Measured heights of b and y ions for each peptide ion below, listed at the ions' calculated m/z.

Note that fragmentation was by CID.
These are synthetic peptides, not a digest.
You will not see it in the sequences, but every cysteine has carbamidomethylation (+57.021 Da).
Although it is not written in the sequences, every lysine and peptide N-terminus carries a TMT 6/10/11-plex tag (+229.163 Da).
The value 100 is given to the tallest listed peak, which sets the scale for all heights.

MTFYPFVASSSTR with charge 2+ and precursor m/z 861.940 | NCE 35
276.167 1 y2
361.211 18 b1
363.199 2 y3
450.231 2 y4
462.258 21 b2
476.248 6 y9^2
537.263 11 y5
557.780 2 y10^2
608.300 12 y6
609.327 44 b3
631.314 1 y11^2
681.838 2 y12^2
707.368 5 y7
772.390 81 b4
854.437 3 y8
869.443 2 b5
951.489 100 y9
1016.511 19 b6
1114.553 43 y10
1115.580 34 b7
1186.617 12 b8
1261.621 27 y11
1273.649 4 b9
1360.681 2 b10
1362.669 42 y12
1447.713 2 b11
1548.761 5 b12

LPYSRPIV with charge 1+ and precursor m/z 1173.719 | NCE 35
343.254 11 b1
440.307 3 b2
484.324 3 y4
571.356 3 y5
603.370 14 b3
690.402 16 b4
734.420 1 y6
831.472 29 y7
846.503 100 b5
943.556 4 b6
1056.640 53 b7

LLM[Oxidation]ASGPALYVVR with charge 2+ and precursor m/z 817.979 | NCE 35
343.254 100 b1
456.338 100 b2
874.515 50 y8
961.547 50 y9
1032.584 100 y10
1179.619 50 y11
1292.703 50 y12

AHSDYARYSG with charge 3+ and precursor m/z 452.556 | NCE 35
163.071 1 y2
219.637 31 b2^2
263.153 28 b3^2
301.207 12 b1
320.666 100 b4^2
326.135 3 y3
358.672 13 y6^2
402.198 25 b5^2
416.185 2 y7^2
437.716 12 b6^2
438.266 66 b2
482.236 15 y4
515.767 10 b7^2
525.298 3 b3
528.231 2 y9^2
553.273 56 y5
597.299 7 b8^2
640.325 17 b4
716.336 76 y6
831.363 22 y7
918.395 10 y8

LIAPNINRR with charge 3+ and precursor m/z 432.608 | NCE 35
166.114 2 y2^2
175.119 56 y1
223.135 4 y3^2
279.677 14 y4^2
331.220 20 y2
336.699 6 y5^2
343.254 23 b1
385.225 35 y6^2
420.744 35 y7^2
445.263 15 y3
456.338 36 b2
477.286 26 y8^2
527.375 100 b3
558.347 8 y4
561.353 82 b8^2
624.428 2 b4
672.390 11 y5
738.471 30 b5
769.443 2 y6
851.555 2 b6
965.598 2 b7